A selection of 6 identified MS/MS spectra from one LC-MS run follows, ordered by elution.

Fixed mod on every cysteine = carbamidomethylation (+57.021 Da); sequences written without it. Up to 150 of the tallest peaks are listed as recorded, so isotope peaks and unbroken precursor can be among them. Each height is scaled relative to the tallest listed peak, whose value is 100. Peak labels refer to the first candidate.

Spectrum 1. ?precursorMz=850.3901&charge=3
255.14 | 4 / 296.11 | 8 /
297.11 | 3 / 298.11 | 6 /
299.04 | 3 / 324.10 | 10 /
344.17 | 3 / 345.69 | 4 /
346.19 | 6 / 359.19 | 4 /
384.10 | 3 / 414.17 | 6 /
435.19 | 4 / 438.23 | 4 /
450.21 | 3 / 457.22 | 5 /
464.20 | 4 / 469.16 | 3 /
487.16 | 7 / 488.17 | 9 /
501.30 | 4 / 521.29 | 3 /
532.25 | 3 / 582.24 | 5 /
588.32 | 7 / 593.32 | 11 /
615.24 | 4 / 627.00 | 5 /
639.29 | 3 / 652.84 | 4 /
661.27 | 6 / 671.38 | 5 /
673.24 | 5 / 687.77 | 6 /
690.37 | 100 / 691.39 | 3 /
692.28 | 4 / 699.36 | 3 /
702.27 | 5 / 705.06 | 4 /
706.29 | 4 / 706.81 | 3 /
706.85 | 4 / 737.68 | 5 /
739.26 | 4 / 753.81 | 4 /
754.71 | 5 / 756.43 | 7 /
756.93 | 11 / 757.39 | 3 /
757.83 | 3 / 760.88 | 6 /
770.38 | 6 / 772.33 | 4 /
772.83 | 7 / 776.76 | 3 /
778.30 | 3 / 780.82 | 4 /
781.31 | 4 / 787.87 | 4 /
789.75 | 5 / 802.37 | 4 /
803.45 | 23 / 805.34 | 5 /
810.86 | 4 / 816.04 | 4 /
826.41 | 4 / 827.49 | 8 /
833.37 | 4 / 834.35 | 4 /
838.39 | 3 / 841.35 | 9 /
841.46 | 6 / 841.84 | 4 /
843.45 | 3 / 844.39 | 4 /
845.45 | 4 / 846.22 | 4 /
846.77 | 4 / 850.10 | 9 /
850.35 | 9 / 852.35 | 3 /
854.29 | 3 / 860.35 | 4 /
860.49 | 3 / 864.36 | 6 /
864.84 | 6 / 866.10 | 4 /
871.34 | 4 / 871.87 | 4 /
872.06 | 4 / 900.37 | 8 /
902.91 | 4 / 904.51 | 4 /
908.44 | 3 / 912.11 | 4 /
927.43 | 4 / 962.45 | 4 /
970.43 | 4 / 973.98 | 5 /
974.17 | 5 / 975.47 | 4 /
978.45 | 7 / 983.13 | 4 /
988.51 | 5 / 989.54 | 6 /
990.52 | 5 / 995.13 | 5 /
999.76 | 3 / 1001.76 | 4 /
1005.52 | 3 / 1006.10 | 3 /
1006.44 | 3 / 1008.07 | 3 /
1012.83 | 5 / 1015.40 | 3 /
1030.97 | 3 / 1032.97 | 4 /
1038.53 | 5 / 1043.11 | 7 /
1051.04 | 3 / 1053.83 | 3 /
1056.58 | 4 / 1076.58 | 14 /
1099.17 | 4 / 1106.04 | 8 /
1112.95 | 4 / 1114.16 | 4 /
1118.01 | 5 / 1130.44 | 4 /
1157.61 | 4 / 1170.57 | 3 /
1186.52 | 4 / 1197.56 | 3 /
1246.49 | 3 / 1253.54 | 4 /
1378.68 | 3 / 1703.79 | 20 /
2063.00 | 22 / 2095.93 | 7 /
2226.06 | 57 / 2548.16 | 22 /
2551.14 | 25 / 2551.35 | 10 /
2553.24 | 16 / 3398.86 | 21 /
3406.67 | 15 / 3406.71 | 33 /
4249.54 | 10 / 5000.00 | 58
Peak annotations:
- y5, 593.32
- y6 +P, 690.37
- y6^2, 345.69
- y7 +L, 803.45
- y8 +W, 989.54
- y9 +S, 1076.58
- y10^2 +V, 588.32
- y11^2 +E, 652.84
- y13^2 +TD, 760.88
- y17, 2063.00
- y18 +Y, 2226.06
- b2 +CY, 324.10
- b3 +Y, 487.16
- b4 +W, 673.24
- b6 +NL, 900.37
- b8 +ET, 1130.44
- y2-17, 255.14
- y10-18, 1157.61
- b3-18, 469.16
- a2, 296.11
- precursor-18^3, 844.39
- a2 isotope, 297.11
Ranked matches:
1. CYYWNLETDEVSWLPPSHPR | 99%

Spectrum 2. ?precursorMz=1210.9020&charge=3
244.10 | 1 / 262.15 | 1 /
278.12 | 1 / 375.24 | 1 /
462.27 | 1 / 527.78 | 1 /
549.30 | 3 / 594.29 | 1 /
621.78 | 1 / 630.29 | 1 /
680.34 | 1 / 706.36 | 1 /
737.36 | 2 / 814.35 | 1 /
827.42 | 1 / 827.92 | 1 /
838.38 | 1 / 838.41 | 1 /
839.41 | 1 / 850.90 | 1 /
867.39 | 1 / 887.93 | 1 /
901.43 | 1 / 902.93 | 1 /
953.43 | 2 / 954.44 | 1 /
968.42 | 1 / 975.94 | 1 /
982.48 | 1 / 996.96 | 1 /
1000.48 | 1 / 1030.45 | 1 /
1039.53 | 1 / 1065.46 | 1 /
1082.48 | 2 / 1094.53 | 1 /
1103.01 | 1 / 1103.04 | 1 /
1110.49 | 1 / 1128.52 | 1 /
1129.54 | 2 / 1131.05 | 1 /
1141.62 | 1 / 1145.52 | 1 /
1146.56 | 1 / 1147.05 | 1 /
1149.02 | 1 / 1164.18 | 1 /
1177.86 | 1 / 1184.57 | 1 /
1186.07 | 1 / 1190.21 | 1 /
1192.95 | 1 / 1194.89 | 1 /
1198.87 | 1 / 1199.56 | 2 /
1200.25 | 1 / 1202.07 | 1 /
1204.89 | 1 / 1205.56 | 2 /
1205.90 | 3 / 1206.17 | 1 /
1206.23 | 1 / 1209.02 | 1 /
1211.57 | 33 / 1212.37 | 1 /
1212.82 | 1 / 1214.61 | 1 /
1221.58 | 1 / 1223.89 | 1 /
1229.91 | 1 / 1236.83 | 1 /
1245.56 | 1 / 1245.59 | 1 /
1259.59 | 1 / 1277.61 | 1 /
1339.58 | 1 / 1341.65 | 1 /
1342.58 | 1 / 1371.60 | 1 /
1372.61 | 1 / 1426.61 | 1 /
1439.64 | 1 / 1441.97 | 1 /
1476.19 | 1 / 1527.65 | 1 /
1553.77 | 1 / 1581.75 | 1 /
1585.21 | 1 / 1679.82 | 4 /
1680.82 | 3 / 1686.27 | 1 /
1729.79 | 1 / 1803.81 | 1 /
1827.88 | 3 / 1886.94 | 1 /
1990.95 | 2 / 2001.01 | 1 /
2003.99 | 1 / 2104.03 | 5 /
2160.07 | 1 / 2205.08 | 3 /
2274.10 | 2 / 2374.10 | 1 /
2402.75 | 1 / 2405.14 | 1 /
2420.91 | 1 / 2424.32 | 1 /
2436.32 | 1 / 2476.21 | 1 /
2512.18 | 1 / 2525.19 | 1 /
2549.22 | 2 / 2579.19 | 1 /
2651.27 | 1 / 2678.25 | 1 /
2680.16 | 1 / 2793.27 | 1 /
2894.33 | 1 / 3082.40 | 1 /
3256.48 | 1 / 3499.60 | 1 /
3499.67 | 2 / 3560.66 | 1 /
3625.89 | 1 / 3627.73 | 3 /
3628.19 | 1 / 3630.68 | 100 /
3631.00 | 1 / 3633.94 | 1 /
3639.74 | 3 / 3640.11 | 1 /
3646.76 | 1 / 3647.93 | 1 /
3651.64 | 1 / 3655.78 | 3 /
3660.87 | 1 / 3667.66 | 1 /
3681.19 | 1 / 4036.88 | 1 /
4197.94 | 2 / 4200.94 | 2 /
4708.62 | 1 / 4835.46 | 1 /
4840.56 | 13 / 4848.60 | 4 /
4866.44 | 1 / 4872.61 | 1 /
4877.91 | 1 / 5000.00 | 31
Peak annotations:
- y2 +SR, 262.15
- y3 +L, 375.24
- y6 +M[Oxidation]SA, 680.34
- y7 +G, 737.36
- y8 +T, 838.41
- y9 +D, 953.43
- y10 +E, 1082.48
- y12 +EQ, 1339.58
- y13 +S, 1426.61
- y14 +T, 1527.65
- y16 +YL, 1803.81
- y17^2 +F, 975.94
- y20 +PLI, 2274.10
- b11^2, 621.78
- b16, 1827.88
- b17 +Y, 1990.95
- b18 +L, 2104.03
- b19 +T, 2205.08
- b19^2, 1103.04
- b20^2 +S, 1146.56
- b22 +EQ, 2549.22
- b23 +E, 2678.25
- b24 +D, 2793.27
- b25 +T, 2894.33
- b26^2 +G, 1476.19
- b29 +M[Oxidation]SA, 3256.48
- y10-17, 1065.46
- y21-18^2, 1186.07
- b21-18^2, 1202.07
- precursor-18^3, 1204.89
- precursor, 3630.68
- y9 isotope, 954.44
Ranked matches:
1. VGVHNGQCYVQDPLIFYLTSEQEDTGM[Oxidation]SALSR | 90%

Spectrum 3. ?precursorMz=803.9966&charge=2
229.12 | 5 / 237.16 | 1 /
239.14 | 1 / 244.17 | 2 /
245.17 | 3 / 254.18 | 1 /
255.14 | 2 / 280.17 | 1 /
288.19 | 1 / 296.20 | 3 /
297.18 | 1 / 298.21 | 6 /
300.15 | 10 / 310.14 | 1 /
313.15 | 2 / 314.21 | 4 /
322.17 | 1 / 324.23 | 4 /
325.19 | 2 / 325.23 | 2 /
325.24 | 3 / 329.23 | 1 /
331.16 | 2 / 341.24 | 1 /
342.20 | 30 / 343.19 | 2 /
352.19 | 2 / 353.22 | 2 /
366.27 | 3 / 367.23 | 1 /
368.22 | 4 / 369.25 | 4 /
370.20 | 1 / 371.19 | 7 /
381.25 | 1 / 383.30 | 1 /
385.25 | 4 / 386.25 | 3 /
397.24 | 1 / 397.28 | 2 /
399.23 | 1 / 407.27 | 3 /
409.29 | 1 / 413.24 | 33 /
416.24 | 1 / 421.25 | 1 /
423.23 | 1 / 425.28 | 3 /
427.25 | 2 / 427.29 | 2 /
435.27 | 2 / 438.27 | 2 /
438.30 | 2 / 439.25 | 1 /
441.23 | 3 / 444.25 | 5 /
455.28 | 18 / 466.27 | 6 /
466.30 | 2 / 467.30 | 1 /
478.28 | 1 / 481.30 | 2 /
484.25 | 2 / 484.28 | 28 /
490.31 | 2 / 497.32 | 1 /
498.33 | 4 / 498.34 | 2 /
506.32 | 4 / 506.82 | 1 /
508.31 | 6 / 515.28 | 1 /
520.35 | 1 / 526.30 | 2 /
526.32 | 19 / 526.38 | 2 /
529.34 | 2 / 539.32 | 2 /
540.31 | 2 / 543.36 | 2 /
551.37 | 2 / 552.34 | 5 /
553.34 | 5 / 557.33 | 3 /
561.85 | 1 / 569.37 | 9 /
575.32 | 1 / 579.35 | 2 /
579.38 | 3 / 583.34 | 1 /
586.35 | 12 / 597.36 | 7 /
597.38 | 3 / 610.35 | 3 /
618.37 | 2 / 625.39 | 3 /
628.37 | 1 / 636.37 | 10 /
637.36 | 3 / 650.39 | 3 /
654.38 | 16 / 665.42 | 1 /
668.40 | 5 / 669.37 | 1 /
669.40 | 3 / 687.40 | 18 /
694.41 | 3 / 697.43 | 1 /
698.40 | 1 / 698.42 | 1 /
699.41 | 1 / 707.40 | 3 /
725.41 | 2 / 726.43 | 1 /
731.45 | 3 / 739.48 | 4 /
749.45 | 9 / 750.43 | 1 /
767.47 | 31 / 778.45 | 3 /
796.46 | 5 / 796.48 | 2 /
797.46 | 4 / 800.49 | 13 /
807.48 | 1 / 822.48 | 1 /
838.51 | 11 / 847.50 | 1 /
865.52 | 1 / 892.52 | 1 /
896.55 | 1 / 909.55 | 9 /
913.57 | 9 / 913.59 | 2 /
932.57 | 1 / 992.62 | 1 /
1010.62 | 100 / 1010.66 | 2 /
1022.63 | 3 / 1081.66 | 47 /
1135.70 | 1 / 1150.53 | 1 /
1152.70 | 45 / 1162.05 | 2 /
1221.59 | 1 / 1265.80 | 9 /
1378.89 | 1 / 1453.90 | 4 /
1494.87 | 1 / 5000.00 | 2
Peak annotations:
- y2 +PK, 244.17
- y5 +TQL, 586.35
- y6 +T, 687.40
- y7 +I, 800.49
- y8 +L, 913.57
- y9 +P, 1010.62
- y10 +A, 1081.66
- y11 +A, 1152.70
- y12 +L, 1265.80
- b2 +LD, 229.12
- b3 +I, 342.20
- b4 +L, 455.28
- b5 +A, 526.32
- b6 +A, 597.36
- b7 +P, 694.41
- y8-17, 896.55
- y9-18, 992.62
- b5-18, 508.31
- b6-18, 579.35
- a3, 314.21
- a4, 427.29
- a5, 498.33
- int. ILA, 298.21
- int. LAAP, 353.22
- int. ILAA, 369.25
- int. DILA, 413.24
- int. ITTQ, 444.25
- int. PLITTQ, 654.38
Ranked matches:
1. LDILAAPLITTQLPK | 99%

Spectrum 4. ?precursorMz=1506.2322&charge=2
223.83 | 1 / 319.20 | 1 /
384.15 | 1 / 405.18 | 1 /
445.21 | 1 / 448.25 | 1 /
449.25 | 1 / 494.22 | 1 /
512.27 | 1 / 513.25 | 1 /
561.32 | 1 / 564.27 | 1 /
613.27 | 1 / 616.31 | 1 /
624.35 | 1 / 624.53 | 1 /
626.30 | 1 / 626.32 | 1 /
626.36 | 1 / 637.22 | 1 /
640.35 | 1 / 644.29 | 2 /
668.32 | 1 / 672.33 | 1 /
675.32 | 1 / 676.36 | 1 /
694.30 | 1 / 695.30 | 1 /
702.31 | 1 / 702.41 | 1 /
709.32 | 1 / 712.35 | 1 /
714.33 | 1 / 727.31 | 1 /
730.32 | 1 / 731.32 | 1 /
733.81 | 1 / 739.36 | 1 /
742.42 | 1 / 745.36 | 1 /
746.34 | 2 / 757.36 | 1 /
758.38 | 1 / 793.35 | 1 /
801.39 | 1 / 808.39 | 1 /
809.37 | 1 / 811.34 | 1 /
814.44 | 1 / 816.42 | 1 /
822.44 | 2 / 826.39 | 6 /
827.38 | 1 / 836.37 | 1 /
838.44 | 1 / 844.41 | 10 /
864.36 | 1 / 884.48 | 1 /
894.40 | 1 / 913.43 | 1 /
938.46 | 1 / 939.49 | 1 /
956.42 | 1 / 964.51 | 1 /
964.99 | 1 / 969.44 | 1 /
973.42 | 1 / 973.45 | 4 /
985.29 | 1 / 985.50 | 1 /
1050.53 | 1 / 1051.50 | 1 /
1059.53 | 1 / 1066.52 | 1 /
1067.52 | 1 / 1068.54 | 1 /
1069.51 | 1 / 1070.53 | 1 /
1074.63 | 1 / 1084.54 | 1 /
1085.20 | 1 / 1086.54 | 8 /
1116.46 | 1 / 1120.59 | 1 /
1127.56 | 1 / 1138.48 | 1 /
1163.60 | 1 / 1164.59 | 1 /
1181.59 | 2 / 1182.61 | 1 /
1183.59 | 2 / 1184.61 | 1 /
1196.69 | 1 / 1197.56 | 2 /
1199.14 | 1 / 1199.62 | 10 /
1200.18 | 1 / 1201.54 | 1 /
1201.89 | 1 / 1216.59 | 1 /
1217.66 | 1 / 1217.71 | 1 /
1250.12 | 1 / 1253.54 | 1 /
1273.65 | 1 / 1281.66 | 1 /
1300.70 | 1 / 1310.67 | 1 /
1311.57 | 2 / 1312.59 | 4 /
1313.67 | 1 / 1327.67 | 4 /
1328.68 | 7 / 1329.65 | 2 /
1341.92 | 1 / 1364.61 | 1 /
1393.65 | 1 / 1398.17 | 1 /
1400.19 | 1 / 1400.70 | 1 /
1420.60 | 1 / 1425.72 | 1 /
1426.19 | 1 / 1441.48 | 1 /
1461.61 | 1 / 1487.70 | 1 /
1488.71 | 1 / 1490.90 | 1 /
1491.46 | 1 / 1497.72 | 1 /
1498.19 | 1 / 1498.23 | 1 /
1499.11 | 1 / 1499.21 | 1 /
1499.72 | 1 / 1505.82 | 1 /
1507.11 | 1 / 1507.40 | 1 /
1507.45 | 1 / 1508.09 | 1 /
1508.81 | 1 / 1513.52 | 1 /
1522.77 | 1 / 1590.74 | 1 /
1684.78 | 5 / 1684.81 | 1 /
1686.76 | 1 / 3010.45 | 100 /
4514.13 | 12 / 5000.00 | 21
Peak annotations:
- y3 +TAK, 319.20
- y5 +LE, 561.32
- y7 +FN, 822.44
- y9 +ED, 1066.52
- y10 +M, 1197.56
- y11 +N, 1311.57
- y14 +PYL, 1684.78
- y18^2, 1084.54
- y24^2, 1398.17
- b6, 644.29
- b8 +TV, 844.41
- b9 +E, 973.45
- b10 +L, 1086.54
- b11 +L, 1199.62
- b12 +Q, 1327.67
- b8-18, 826.39
- b8-17, 827.38
- b9-17, 956.42
- b10-18, 1068.54
- b10-17, 1069.51
- b11-18, 1181.59
- b11-17, 1182.61
- b12-17, 1310.67
- a8, 816.42
- precursor-17^2, 1497.72
- y9 isotope, 1067.52
- b12 isotope, 1328.68
Ranked matches:
1. DTINAETVELLQPYLNMEDFNLETAK | 90%

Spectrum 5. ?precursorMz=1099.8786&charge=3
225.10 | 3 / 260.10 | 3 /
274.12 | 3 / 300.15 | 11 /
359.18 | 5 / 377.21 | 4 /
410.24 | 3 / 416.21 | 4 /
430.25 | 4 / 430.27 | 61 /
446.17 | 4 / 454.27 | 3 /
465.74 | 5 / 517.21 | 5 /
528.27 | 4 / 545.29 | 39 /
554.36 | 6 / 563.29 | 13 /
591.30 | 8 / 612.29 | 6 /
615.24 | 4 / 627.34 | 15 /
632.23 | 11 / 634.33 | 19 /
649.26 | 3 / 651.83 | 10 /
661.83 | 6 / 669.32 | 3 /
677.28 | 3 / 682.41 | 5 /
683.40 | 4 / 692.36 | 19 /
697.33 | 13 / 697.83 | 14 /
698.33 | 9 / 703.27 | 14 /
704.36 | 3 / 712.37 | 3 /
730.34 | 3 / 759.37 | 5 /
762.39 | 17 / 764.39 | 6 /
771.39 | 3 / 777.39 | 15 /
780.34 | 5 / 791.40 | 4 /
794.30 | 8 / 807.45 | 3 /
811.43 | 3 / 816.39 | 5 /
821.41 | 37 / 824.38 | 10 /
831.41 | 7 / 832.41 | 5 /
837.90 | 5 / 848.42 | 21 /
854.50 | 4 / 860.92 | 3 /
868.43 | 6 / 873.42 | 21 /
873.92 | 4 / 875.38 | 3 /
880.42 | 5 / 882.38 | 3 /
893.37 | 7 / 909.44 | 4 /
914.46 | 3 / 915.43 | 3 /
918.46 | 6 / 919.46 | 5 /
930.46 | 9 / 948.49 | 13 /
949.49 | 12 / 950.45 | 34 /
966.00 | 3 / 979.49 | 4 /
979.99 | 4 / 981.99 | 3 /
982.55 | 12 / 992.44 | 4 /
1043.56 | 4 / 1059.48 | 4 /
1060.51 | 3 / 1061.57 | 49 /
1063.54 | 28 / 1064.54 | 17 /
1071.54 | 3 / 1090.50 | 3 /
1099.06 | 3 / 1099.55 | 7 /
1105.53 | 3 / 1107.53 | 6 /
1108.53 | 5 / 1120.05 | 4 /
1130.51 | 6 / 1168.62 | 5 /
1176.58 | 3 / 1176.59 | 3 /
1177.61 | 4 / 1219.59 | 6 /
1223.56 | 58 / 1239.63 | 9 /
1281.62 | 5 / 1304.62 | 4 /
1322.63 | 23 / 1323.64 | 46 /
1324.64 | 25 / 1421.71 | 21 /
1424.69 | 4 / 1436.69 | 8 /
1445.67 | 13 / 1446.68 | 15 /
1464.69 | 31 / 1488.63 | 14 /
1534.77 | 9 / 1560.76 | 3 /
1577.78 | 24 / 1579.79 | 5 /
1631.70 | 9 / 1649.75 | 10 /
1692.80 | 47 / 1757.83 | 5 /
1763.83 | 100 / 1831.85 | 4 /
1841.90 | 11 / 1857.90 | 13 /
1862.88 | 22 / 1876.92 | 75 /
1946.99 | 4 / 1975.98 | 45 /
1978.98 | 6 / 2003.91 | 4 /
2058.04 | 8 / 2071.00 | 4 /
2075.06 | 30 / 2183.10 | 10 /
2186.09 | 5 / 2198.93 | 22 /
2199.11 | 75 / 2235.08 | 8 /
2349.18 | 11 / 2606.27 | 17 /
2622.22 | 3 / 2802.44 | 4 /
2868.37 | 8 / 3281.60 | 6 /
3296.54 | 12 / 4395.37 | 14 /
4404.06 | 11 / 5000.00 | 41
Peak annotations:
- y4, 430.27
- y5 +D, 545.29
- y6 +F, 692.36
- y7 +E, 821.41
- y8 +E, 950.45
- y9 +L, 1063.54
- y10 +C, 1223.56
- y10^2, 612.29
- y11 +V, 1322.63
- y11^2, 661.83
- y12 +V, 1421.71
- y13 +L, 1534.77
- y15^2 +DA, 860.92
- y26^2, 1424.69
- b2 +HS, 225.10
- b5 +PQL, 563.29
- b6 +A, 634.33
- b7 +Q, 762.39
- b9 +SV, 948.49
- b10 +I, 1061.57
- b11 +D, 1176.59
- b13^2 +CG, 697.33
- b14 +A, 1464.69
- b15 +L, 1577.78
- b16 +D, 1692.80
- b17 +A, 1763.83
- b18 +L, 1876.92
- b19 +V, 1975.98
- b20 +V, 2075.06
- b21 +C, 2235.08
- b24 +LEE, 2606.27
- b26 +FD, 2868.37
- y5-17, 528.27
- y11-18, 1304.62
- y24-18^2, 1323.64
- b8-18, 831.41
- b8-18^2, 416.21
- b9-18^2, 465.74
- b10-18, 1043.56
- b14-18, 1446.68
- b15-17, 1560.76
- b16-18^2, 837.90
- b17-18^2, 873.42
- b18-17^2, 930.46
- b19-18^2, 979.49
- b20-17, 2058.04
- a14, 1436.69
- int. CL, 274.12
- int. ALD, 300.15
- int. VVC, 359.18
- int. PQLA, 410.24
- int. IDCG, 446.17
- b13^2 isotope, 697.83
- b13^2 2nd isotope, 698.33
- b8-18 isotope, 832.41
- b17-18^2 isotope, 873.92
- b9 isotope, 949.49
- b19-18^2 isotope, 979.99
- y9 isotope, 1064.54
Ranked matches:
1. HSPQLAQSVIDCGALDALVVCLEEFDPSVK | 99%

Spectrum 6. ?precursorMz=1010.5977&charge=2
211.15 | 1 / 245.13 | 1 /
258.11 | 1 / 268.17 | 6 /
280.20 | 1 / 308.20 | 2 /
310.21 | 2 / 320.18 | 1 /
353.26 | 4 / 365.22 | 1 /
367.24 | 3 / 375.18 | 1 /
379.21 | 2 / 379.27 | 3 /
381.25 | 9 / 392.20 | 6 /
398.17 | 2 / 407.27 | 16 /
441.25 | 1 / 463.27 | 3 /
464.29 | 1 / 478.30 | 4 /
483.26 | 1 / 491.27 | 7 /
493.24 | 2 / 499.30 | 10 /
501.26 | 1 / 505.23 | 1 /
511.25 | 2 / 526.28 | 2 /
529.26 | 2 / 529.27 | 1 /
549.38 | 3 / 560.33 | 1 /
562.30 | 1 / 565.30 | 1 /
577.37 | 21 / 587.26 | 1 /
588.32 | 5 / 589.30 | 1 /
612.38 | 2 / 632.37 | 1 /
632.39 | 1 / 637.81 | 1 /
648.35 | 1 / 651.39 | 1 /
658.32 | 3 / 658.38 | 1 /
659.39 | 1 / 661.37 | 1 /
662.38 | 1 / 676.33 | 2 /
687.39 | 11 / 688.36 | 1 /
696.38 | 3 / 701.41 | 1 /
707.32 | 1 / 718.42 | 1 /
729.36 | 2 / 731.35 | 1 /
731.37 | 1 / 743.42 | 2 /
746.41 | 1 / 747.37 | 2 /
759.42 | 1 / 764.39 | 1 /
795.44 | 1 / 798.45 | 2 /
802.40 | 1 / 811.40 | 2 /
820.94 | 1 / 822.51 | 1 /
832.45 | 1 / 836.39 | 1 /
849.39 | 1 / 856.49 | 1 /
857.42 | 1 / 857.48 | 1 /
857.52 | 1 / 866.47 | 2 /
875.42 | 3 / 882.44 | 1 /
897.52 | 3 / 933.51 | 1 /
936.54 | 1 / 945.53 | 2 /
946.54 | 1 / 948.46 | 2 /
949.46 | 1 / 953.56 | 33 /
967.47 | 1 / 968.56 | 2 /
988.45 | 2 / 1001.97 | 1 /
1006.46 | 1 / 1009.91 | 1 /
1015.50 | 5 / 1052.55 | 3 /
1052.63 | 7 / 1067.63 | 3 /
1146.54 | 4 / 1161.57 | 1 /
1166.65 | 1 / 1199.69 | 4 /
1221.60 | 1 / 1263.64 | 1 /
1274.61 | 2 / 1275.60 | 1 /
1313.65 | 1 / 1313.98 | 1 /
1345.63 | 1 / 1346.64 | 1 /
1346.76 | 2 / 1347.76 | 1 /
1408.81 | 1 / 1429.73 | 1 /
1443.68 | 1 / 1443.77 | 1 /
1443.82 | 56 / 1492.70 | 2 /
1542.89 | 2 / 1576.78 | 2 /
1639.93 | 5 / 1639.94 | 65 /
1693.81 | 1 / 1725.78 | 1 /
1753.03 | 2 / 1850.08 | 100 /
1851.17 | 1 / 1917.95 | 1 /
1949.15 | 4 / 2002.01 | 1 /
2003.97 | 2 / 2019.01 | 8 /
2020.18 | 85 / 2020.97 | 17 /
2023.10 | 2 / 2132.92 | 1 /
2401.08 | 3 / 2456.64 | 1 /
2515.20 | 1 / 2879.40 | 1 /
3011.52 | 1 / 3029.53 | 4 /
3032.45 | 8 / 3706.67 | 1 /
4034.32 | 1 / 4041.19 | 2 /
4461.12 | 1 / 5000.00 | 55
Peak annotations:
- y4, 499.30
- y5 +I, 612.38
- y6 +M, 743.42
- y8 +PI, 953.56
- y9 +V, 1052.63
- y10 +F, 1199.69
- y11 +F, 1346.76
- y12 +P, 1443.82
- y13 +V, 1542.89
- y14 +P, 1639.94
- y15 +I, 1753.03
- y16 +P, 1850.08
- y17 +V, 1949.15
- b3 +AVP, 268.17
- b4 +I, 381.25
- b5 +P, 478.30
- b6 +V, 577.37
- b9 +PFF, 968.56
- b10 +V, 1067.63
- b13 +PIM, 1408.81
- y8-17, 936.54
- a4, 353.26
- a6, 549.38
- precursor, 2020.18
- int. PI, 211.15
- int. PF, 245.13
- int. PIP, 308.20
- int. PFF, 392.20
- int. VPIP, 407.27
- int. PVPF, 441.25
- int. VPFF, 491.27
- int. PVPFF, 588.32
- int. PIMIPV, 651.39
- int. PVPFFV, 687.39
- y11 isotope, 1347.76
Ranked matches:
1. AVPIPVPFFVPIMIPVQR | 99%

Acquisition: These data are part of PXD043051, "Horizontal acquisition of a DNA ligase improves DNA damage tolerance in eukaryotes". The biological source of the sample is Adineta vaga. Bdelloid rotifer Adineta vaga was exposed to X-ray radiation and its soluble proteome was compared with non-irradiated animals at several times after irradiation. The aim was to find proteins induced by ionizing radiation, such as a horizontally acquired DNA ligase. Recorded for this sample: material: whole animal soluble protein extract. Protein cleavage by trypsin. Tandem mass spectra were obtained on timsTOF Pro.